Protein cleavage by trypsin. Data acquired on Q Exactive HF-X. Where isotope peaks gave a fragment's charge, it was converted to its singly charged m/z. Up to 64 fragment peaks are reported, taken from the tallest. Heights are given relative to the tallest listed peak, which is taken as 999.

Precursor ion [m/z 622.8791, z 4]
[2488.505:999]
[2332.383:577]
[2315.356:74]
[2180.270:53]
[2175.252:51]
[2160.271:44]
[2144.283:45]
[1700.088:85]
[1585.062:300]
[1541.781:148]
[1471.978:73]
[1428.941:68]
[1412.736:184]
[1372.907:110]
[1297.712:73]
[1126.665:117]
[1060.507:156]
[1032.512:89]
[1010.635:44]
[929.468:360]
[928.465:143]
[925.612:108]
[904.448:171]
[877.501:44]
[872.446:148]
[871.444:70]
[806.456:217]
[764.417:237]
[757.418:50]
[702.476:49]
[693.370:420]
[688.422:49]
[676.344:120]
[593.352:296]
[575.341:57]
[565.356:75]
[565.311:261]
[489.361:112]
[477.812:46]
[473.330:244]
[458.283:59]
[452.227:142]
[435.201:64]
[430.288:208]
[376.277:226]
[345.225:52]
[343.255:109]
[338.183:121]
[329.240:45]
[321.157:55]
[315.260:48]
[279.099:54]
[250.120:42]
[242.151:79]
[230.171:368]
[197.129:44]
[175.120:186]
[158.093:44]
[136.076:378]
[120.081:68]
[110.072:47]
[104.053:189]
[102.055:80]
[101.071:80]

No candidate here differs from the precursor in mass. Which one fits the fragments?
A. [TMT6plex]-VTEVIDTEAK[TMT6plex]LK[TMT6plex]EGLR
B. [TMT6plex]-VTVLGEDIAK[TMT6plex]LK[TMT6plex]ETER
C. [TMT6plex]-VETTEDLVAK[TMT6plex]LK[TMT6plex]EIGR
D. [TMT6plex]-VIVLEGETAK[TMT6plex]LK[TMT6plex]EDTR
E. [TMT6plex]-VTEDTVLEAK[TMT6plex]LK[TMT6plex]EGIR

Candidate C.

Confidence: near certain
Labelled peaks:
102.055 → imm(E)
158.093 → y1-NH3
175.120 → y1
230.171 → cleaved tag
329.240 → b1
345.225 → y3
430.288 → a2
458.283 → b2
904.448 → b6
1372.907 → y8
1471.978 → y9
1585.062 → y10
1700.088 → y11
2144.283 → b13
2160.271 → y15
2488.505 → precursor